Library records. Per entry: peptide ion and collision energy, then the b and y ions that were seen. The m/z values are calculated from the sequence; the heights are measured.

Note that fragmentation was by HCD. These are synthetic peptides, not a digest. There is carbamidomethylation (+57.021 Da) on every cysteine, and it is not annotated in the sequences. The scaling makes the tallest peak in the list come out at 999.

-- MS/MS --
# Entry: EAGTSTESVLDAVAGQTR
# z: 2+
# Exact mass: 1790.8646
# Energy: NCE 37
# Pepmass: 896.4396
175.119 Th, 180 y1+
201.087 Th, 70 b2+
258.108 Th, 50 b3+
276.167 Th, 110 y2+
359.156 Th, 50 b4+
404.225 Th, 50 y3+
461.247 Th, 260 y4+
532.284 Th, 440 y5+
631.352 Th, 240 y6+
702.389 Th, 999 y7+
817.416 Th, 569 y8+
930.500 Th, 829 y9+
1029.569 Th, 280 y10+
1116.601 Th, 549 y11+
1245.643 Th, 310 y12+
1346.691 Th, 270 y13+
1433.723 Th, 210 y14+
1591.792 Th, 30 y16+

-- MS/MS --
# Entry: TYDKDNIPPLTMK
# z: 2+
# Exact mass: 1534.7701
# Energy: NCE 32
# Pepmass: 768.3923
147.113 Th, 86 y1+
265.118 Th, 54 b2+
278.153 Th, 86 y2+
379.201 Th, 150 y3+
380.145 Th, 54 b3+
474.227 Th, 32 b8++
492.285 Th, 32 y4+
578.823 Th, 86 y10++
589.338 Th, 118 y5+
623.267 Th, 86 b5+
636.337 Th, 86 y11++
686.391 Th, 999 y6+
737.310 Th, 75 b6+
799.475 Th, 43 y7+
850.394 Th, 226 b7+
913.518 Th, 75 y8+
947.447 Th, 11 b8+
1028.544 Th, 140 y9+
1156.639 Th, 43 y10+
1271.666 Th, 54 y11+

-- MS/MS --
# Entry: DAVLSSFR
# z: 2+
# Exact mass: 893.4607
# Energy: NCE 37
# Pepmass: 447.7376
175.119 Th, 260 y1+
187.071 Th, 519 b2+
286.140 Th, 140 b3+
322.187 Th, 40 y2+
409.219 Th, 110 y3+
496.251 Th, 799 y4+
609.336 Th, 999 y5+
708.404 Th, 240 y6+

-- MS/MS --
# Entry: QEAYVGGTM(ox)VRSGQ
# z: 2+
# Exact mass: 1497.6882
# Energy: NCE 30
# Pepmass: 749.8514
258.108 Th, 260 b2+
329.146 Th, 300 b3+
492.209 Th, 180 b4+
591.277 Th, 80 b5+
851.404 Th, 190 y8+
908.425 Th, 999 y9+
1007.494 Th, 480 y10+
1170.557 Th, 170 y11+
1241.594 Th, 170 y12+

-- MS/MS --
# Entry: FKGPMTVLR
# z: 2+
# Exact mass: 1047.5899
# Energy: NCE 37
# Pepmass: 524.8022
175.119 Th, 90 y1+
276.171 Th, 70 b2+
288.203 Th, 20 y2+
333.192 Th, 30 b3+
358.710 Th, 40 y6++
387.271 Th, 20 y3+
451.268 Th, 90 y8++
488.319 Th, 60 y4+
619.360 Th, 50 y5+
716.412 Th, 190 y6+
773.434 Th, 999 y7+
901.529 Th, 30 y8+

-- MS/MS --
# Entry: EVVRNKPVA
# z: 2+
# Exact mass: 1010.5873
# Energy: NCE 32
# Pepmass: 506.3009
229.118 Th, 549 b2+
328.187 Th, 70 b3+
342.711 Th, 210 y6++
392.245 Th, 400 y7++
441.780 Th, 150 y8++
684.415 Th, 999 y6+
783.484 Th, 889 y7+
882.552 Th, 20 y8+

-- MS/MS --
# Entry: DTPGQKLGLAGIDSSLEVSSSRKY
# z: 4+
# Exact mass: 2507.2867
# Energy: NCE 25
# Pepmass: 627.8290
182.081 Th, 80 y1+
217.082 Th, 220 b2+
533.606 Th, 40 y15+++
621.820 Th, 40 y11++
628.002 Th, 120 y18+++
679.333 Th, 160 y12++
727.373 Th, 40 y6+
732.394 Th, 100 y21+++
735.875 Th, 60 y13++
764.386 Th, 280 y14++
764.745 Th, 999 y22+++
799.905 Th, 140 y15++
826.442 Th, 20 y7+
884.957 Th, 40 y17++

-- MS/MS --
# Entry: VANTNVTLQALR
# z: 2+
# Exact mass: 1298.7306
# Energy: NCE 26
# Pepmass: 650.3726
171.113 Th, 180 b2+
175.119 Th, 100 y1+
285.156 Th, 140 b3+
288.203 Th, 70 y2+
359.240 Th, 140 y3+
386.203 Th, 90 b4+
487.299 Th, 210 y4+
500.246 Th, 110 b5+
508.298 Th, 30 y9++
565.320 Th, 90 y10++
599.315 Th, 110 b6+
600.383 Th, 200 y5+
600.838 Th, 40 y11++
700.362 Th, 20 b7+
701.430 Th, 999 y6+
800.499 Th, 400 y7+
813.446 Th, 10 b8+
914.542 Th, 430 y8+
941.505 Th, 10 b9+
1012.542 Th, 10 b10+
1015.589 Th, 270 y9+
1129.632 Th, 180 y10+
1200.670 Th, 40 y11+

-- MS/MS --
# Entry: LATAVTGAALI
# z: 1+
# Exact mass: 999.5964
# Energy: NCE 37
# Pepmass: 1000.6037
185.128 Th, 825 b2+
245.186 Th, 101 y2+
286.176 Th, 999 b3+
357.213 Th, 565 b4+
456.282 Th, 203 b5+
557.329 Th, 58 b6+
614.351 Th, 116 b7+
685.388 Th, 159 b8+
756.425 Th, 72 b9+

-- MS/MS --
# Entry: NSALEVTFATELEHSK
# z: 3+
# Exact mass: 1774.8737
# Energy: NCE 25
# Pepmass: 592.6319
147.113 Th, 44 y1+
202.082 Th, 406 b2+
234.145 Th, 44 y2+
273.119 Th, 209 b3+
371.204 Th, 99 y3+
422.214 Th, 33 y7++
500.246 Th, 55 y4+
531.267 Th, 55 y9++
581.791 Th, 220 y10++
613.330 Th, 121 y5+
631.325 Th, 351 y11++
695.846 Th, 779 y12++
742.373 Th, 55 y6+
752.388 Th, 900 y13++
787.907 Th, 999 y14++
831.423 Th, 340 y15++
843.421 Th, 285 y7+
914.458 Th, 241 y8+
1061.526 Th, 187 y9+
1162.574 Th, 252 y10+

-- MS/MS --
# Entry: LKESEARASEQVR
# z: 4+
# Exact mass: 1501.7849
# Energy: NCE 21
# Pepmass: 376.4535
137.597 Th, 20 y2++
175.119 Th, 310 y1+
201.627 Th, 50 y3++
229.634 Th, 20 b4++
242.186 Th, 120 b2+
272.152 Th, 30 b7+++
274.187 Th, 999 y2+
294.155 Th, 170 b5++
295.831 Th, 20 b8+++
324.842 Th, 60 b9+++
329.674 Th, 10 b6++
345.182 Th, 10 y6++
371.229 Th, 80 b3+
402.246 Th, 579 y3+
407.725 Th, 40 b7++
410.542 Th, 20 b11+++
421.209 Th, 20 y11+++
423.233 Th, 100 y7++
443.243 Th, 140 b8++
458.752 Th, 639 y8++
463.908 Th, 809 y12+++
486.759 Th, 609 b9++
523.273 Th, 80 y9++
531.289 Th, 30 y4+
551.280 Th, 619 b10++
566.789 Th, 50 y10++
587.304 Th, 40 b5+
615.310 Th, 130 b11++
618.321 Th, 10 y5+
631.310 Th, 90 y11++

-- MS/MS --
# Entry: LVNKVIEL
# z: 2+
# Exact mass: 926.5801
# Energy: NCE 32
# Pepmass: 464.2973
132.102 Th, 784 y1+
213.160 Th, 619 b2+
261.145 Th, 114 y2+
327.203 Th, 164 b3+
374.229 Th, 51 y3+
407.755 Th, 25 y7++
455.298 Th, 999 b4+
473.297 Th, 25 y4+
554.366 Th, 873 b5+
601.392 Th, 164 y5+
667.450 Th, 316 b6+
715.435 Th, 683 y6+
796.493 Th, 164 b7+
814.503 Th, 417 y7+